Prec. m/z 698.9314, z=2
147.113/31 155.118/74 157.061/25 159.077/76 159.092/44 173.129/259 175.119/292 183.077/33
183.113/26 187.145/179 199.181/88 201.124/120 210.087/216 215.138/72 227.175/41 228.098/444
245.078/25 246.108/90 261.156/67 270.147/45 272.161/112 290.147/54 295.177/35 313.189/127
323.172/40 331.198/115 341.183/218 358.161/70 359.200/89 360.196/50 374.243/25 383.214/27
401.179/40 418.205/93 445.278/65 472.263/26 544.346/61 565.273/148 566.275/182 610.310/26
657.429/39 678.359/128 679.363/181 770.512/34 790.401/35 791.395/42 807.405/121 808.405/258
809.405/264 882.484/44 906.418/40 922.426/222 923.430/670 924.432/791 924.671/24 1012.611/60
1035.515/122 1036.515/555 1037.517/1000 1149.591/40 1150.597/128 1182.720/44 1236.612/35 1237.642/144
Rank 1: TLGINQLIVAINK, highly likely, 90%
Mods: none; Formula: C63H113N17O18; Theoretical neutral mass: 1395.8449 Da; Mass error: +2.4 ppm; Explained intensity: 9%; Precursor neutral mass: 1395.848 Da; Order taken from the database: T1-L2, N5-Q6
Assigned peaks:
147.113  y1
261.156  y2
374.243  y3
445.278  y4
544.346  y5
657.429  y6
770.512  y7
1012.611  y9
1182.720  y11
215.138  b2
272.161  b3
187.145  a2
Likely also present: ASSIIDELFQDR (2+), giving b2 159.077, y1 175.119, b3 246.108, y2 290.147, y3 418.205, y4 565.273, y5 678.359, y6 807.405, y7 922.426, y8 1035.515

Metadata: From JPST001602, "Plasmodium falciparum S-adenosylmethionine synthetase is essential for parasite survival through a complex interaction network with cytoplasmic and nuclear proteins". The sample: organism: Plasmodium falciparum; strain: NF54; extract: streptavidin pull-down of biotinylated proteins; method: nanoLC-MS/MS Orbitrap Exploris 480 DDA positive mode. Digestion enzyme: trypsin. Note that fragmentation was by HCD.